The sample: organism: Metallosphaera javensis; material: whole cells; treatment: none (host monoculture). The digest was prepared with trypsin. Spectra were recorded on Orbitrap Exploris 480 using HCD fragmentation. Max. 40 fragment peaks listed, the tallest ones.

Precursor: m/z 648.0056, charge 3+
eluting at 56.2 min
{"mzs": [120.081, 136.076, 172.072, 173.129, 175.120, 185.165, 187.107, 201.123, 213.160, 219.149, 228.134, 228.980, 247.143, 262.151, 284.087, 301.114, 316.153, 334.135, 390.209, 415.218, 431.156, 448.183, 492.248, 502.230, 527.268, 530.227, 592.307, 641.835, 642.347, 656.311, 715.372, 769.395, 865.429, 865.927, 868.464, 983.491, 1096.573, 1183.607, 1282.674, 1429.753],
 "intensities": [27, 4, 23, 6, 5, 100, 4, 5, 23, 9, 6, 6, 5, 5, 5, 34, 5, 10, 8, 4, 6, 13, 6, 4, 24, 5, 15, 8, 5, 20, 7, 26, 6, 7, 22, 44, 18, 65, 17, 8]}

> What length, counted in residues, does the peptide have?
17 amino acid residues.

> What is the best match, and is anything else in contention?
VINGEFVSIDVLEHQSR
Probability: 0.99
Other contenders: none close

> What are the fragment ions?
120.081 (imm. F), 172.072 (internal-NG), 173.129 (internal-SI-CO), 175.120 (y1), 185.165 (a2), 187.107 (internal-VS), 201.123 (internal-SI), 213.160 (b2), 219.149 (internal-FV-CO), 228.134 (internal-IN), 247.143 (internal-FV), 262.151 (y2), 301.114 (internal-NGE), 390.209 (y3), 415.218 (internal-VSID), 448.183 (internal-NGEF), 492.248 (y8++), 527.268 (y4), 592.307 (y10++), 641.835 (y11++), 656.311 (y5), 715.372 (y12++), 769.395 (y6), 865.429 (y15++), 865.927 (y15++ 13C), 868.464 (y7), 983.491 (y8), 1096.573 (y9), 1183.607 (y10), 1282.674 (y11), 1429.753 (y12)

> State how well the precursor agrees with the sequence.
-0.3 ppm, based on a calculated m/z of 648.0058.

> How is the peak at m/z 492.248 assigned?
The annotation at m/z 492.248 is y8++, which stands for the last 8 residues (DVLEHQSR), charge 2+.

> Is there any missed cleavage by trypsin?
Missed cleavages: none.